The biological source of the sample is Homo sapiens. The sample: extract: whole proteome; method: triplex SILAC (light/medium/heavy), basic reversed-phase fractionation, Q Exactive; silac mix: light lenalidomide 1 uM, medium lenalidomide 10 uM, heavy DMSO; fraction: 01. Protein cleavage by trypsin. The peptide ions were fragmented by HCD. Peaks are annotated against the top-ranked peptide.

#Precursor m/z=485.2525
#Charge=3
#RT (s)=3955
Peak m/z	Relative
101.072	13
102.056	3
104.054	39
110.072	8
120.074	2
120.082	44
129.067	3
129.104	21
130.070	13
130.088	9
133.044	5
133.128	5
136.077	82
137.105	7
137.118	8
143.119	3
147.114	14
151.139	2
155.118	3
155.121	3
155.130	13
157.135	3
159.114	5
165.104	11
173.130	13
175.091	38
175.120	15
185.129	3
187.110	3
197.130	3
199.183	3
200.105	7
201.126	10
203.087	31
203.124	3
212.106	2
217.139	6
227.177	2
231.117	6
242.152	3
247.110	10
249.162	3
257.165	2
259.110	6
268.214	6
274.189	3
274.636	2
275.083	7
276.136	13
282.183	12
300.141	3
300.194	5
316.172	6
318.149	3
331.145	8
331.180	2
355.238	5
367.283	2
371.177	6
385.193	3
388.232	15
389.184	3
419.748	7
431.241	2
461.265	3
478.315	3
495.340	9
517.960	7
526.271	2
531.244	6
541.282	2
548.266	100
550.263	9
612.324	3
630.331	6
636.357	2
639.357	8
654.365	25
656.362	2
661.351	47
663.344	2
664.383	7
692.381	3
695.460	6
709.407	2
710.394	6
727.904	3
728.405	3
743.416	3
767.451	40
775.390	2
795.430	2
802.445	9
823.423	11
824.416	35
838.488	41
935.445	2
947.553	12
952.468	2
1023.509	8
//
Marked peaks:
ion	m/z
y1 +R	175.120
y2 +V	274.189
y3 +N	388.232
y4 +C[Carbamidomethyl]	548.266
y4++	274.636
y5 +L	661.351
y5++	331.180
y6 +Y	824.416
y7 +Q	952.468
y8 +A	1023.509
b2 +LS	201.126
b3 +V	300.194
b4 +M	431.241
b6 +AQ	630.331
y2-NH3	257.165
y4-NH3	531.244
y7-NH3	935.445
b3-H2O	282.183
b6-H2O	612.324
b7-H2O	775.390
a2	173.130
SV-CO internal	159.114
MA-CO internal	175.091
SV internal	187.110
AQ internal	200.105
MA internal	203.087
VM-CO internal	203.124
VM internal	231.117
C[Carbamidomethyl]N internal	275.083
SVM-H2O internal	300.141
SVM internal	318.149
MAQ internal	331.145
immonium Q	101.072
immonium M	104.054
immonium C(cam)	133.044
immonium Y	136.077
Shortlist:
1) LSVMAQYLC[Carbamidomethyl]NVR, probability 99%
Mods: carbamidomethylation on C9
Elemental formula: C62H104N18O18S2
Explained intensity: 53%
Bond coverage: 10 of 11
From protein: Dimethyladenosine transferase 1, mitochondrial (TFB1M, Q8WVM0)
Organism: Homo sapiens
Neutral mass: 1452.736 Da